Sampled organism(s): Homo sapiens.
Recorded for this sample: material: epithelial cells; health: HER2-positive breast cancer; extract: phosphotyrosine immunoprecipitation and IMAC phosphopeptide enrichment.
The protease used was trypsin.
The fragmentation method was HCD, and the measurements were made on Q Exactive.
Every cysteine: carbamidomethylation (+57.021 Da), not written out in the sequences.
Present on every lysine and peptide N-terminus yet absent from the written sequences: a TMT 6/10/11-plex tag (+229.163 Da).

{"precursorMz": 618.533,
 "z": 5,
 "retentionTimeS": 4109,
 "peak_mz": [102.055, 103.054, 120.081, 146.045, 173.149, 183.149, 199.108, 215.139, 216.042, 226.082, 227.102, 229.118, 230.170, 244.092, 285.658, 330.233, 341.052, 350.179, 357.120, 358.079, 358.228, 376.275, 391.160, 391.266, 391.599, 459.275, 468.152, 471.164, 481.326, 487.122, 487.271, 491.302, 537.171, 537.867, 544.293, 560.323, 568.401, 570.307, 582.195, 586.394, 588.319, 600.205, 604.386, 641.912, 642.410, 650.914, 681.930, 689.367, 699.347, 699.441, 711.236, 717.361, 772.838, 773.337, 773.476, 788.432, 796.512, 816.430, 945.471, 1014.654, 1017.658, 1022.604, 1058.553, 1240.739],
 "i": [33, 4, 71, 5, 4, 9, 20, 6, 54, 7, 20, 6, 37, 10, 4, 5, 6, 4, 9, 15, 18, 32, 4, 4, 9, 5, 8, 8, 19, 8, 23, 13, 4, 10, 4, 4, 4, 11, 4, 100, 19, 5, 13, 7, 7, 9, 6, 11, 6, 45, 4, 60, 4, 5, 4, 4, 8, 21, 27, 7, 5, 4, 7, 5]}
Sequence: QETEVELY[+79.9663]NEFPEPIKLDK
Match confidence: near certain, 99%
Alternative assignments: -
Mods: phosphorylation on Y8
Calculated monoisotopic mass: 3087.6026 Da
Share of listed intensity explained: 87%
Backbone bonds with an ion: 15 of 18
Protein match: Ras-related protein Rab-7a (RAB7A, P51149)
Species: Homo sapiens
Measured neutral mass: 3087.629 Da
Residues whose order the peaks leave open: Y8-F11
Peak annotations: y6++ 586.394 | imm(F) 120.081 | b4 717.361 | imm(Y(ph)) 216.042 | y8++ 699.441 | cleaved tag 230.170 | imm(E) 102.055 | y1 376.275 | b6 945.471 | b2 487.271 | b5 816.430 | internal-PE 227.102 | internal-PE-CO 199.108 | b3 588.319 | y4++ 481.326 | b1 358.228 | internal-Y[+79.9663]N 358.079 | y3 604.386 | y2 491.302 | a4 689.367 | b3-H2O 570.307 | y5++ 537.867 | internal-NE 244.092 | y7++ 650.914 | internal-LY[+79.9663] 357.120 | internal-PIKLD 796.512 | internal-LY[+79.9663]N 471.164 | internal-Y[+79.9663]NE 487.122 | y7-H2O++ isotope 642.410 | internal-NE-H2O 226.082 | b7 1058.553 | y7-H2O++ 641.912 | internal-EV 229.118 | b4-H2O 699.347 | a2 459.275 | a1 330.233 | internal-ELY[+79.9663]N 600.205 | a3 560.323 | internal-NEF 391.160 | internal-PIK 568.401 | a5 788.432 | y6+++ 391.266